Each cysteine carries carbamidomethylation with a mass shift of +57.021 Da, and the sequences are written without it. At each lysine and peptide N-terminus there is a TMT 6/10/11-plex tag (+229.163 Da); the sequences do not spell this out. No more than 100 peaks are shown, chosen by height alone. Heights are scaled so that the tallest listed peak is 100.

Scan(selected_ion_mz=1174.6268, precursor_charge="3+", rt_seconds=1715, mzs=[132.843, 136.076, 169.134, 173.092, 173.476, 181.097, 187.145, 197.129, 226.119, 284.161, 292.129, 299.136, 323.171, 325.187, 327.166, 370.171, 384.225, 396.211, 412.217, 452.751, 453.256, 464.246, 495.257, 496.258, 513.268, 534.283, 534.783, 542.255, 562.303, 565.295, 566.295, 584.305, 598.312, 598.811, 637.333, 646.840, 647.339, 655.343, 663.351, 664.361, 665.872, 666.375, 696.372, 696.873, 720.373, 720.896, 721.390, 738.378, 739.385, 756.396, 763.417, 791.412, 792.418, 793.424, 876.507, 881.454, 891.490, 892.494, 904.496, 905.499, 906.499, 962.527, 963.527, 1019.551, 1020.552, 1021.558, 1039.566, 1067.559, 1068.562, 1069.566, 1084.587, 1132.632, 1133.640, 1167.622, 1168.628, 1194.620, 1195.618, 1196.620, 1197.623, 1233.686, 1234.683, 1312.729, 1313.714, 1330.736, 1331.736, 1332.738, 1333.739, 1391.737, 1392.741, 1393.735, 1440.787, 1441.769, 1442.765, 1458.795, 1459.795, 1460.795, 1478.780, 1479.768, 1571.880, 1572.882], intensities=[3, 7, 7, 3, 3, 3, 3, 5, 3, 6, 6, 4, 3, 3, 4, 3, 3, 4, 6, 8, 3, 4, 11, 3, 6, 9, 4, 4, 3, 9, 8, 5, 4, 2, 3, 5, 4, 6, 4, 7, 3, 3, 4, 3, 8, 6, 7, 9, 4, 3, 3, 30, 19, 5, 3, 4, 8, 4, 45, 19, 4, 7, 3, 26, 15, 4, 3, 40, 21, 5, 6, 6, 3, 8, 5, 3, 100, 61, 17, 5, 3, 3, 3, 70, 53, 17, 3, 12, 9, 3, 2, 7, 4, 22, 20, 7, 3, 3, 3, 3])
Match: GTSSTGALYQPVSGATAATIQPTIGAVQVTTSTR
Confidence in the match: near certain
Not ruled out: none found
Monoisotopic mass: 3520.8576 Da; Mass error: +0.3 ppm; Bonds covered: 20 of 33; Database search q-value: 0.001; Precursor neutral mass: 3520.859 Da
Fragment annotation:
ion	m/z
Y immonium	136.08
internal-PV-CO	169.13
internal-AT	173.09
internal-PV	197.13
internal-QP	226.12
internal-PVS	284.16
internal-YQ	292.13
internal-QPV	325.19
internal-QPT	327.17
internal-QPVS	412.22
y4	464.25
internal-PVSGAT	513.27
b4	562.30
y5	565.30
b5	663.35
y6	664.36
y13^2	665.87
y13^2 isotope	666.38
b6	720.37
y14-H2O^2	720.90
y14-NH3^2	721.39
a7	763.42
b7	791.41
b7 isotope	792.42
b7 2nd isotope	793.42
y8	891.49
y8 isotope	892.49
b8	904.50
b8 isotope	905.50
b8 2nd isotope	906.50
y9	962.53
y9 isotope	963.53
y10	1019.55
y10 isotope	1020.55
y10 2nd isotope	1021.56
a9	1039.57
b9	1067.56
b9 isotope	1068.56
b9 2nd isotope	1069.57
y11	1132.63
y11 isotope	1133.64
a10	1167.62
a10 isotope	1168.63
b10	1195.62
b10 isotope	1196.62
b10 2nd isotope	1197.62
y12	1233.69
y12 isotope	1234.68
y13-H2O	1312.73
y13-NH3	1313.71
y13	1330.74
y13 isotope	1331.74
y13 2nd isotope	1332.74
y13 3rd isotope	1333.74
b12	1391.74
b12 isotope	1392.74
b12 2nd isotope	1393.74
y14-H2O	1440.79
y14-NH3	1441.77
y14-NH3 isotope	1442.77
y14	1458.80
y14 isotope	1459.80
y14 2nd isotope	1460.80
b13	1478.78
y15	1571.88
y15 isotope	1572.88

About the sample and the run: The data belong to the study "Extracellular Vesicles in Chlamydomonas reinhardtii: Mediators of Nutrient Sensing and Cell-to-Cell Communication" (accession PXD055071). The sample derives from Chlamydomonas reinhardtii. Conditions of this sample: material: extracellular vesicles from culture medium. The peptides come from proteins digested with trypsin. Mass spectrometer Orbitrap Fusion, fragmentation HCD.